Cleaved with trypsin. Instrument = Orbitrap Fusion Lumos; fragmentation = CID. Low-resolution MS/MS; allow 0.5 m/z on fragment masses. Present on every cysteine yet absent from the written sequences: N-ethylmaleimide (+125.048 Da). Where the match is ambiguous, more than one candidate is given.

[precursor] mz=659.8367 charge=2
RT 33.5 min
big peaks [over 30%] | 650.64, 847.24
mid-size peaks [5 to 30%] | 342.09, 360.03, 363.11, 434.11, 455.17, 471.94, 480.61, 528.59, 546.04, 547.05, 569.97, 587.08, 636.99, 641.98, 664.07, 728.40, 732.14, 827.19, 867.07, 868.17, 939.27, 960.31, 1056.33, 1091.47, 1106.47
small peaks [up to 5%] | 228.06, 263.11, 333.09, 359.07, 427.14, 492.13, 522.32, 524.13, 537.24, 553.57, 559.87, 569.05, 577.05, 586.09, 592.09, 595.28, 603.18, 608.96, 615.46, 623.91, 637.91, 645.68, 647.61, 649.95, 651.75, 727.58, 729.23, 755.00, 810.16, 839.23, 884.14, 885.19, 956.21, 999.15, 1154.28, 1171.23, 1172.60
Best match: QVMLDGQLASEK (favoured) / QVMLDGQIASEK (outside chance)
Assigned peaks, assuming the first: {"b2": 228.06, "b3-NH3": 342.09, "b3": 359.07, "y3": 363.11, "y4": 434.11, "b4-NH3": 455.17, "y10 2+": 546.04, "b5-H2O": 569.05, "b5-NH3": 569.97, "b5": 587.08, "parent-H2O 2+": 650.64, "y7": 732.14, "y8": 847.24, "b9-NH3": 939.27, "b9": 956.21, "y9": 960.31, "y10": 1091.47, "b11-H2O": 1154.28}